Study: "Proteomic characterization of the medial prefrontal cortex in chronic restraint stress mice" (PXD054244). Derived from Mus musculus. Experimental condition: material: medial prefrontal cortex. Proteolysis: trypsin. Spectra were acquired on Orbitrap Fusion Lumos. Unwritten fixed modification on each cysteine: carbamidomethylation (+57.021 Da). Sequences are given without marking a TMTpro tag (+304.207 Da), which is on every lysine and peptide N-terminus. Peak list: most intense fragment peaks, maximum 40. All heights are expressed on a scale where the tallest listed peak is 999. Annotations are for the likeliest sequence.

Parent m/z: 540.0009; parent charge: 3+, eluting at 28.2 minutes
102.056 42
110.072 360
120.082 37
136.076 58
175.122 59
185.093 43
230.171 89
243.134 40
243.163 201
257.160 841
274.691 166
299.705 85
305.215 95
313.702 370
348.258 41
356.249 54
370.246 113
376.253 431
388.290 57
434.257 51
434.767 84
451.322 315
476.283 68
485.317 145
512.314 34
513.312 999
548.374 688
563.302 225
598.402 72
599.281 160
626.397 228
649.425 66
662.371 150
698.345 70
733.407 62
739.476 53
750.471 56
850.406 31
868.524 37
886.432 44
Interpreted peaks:
102.056	imm. E
110.072	imm. H
243.134	internal LE
257.160	b2++
274.691	y2++
305.215	whole tag
313.702	b3++
348.258	a1
370.246	b4++
376.253	b1
434.767	b5++
451.322	y1
476.283	b6-H2O++
485.317	a2
513.312	b2
548.374	y2
598.402	a3
626.397	b3
649.425	y3
739.476	b4
750.471	y4
868.524	b5
Interpretation: AHLLETTPK
P(correct): 99%
Could also be: none found
Mods: only the fixed ones
Formula: C61[13C]14H126N14[15N]4O20
Precursor mass error: +3.8 ppm
Intensity explained: 78%
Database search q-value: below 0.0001
Order taken from the database: none